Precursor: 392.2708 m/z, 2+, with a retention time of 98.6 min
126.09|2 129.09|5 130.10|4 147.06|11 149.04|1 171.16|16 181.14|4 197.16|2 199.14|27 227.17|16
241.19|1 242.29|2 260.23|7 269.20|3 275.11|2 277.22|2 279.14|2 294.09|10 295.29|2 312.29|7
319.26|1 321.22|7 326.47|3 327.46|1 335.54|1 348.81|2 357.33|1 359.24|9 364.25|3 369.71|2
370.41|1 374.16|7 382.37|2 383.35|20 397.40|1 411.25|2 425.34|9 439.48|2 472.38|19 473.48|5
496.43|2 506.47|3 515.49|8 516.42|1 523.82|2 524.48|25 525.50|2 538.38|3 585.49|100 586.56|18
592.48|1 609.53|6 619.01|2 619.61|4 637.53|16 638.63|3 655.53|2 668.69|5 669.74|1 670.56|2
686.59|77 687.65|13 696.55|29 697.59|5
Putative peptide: PTLLVLK
Estimated confidence: 99%
Formula: C38H70N8O9; Theoretical neutral mass: 782.5266 Da; Cleavages seen: 6 of 6; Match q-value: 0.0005; Observed mass: 782.527 Da
Interpreted peaks:
- y1-H2O, 129.09
- y1, 147.06
- a2, 171.16
- b2-H2O, 181.14
- b2, 199.14
- y2, 260.23
- b3-H2O, 294.09
- b3, 312.29
- y3, 359.24
- parent-H2O²⁺, 383.35
- b4, 425.34
- y4, 472.38
- y4+i, 473.48
- a5, 496.43
- b5-H2O, 506.47
- b5, 524.48
- b5+i, 525.50
- y5, 585.49
- y5+i, 586.56
- a6, 609.53
- b6, 637.53
- b6+i, 638.63
- y6, 686.59
- y6+i, 687.65

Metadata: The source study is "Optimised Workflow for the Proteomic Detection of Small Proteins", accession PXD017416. The sample was obtained from Bacillus subtilis subsp. subtilis str. 168. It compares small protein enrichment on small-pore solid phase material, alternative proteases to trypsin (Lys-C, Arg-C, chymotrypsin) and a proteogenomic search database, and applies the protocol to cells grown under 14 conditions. Sample conditions: strain: 168 trp+; material: cells; extract: trypsin digest; method: LTQ Orbitrap Elite, CID. The protease used was trypsin. Fragmentation by CID. Fragment masses are of low resolution, good to about 0.5 m/z.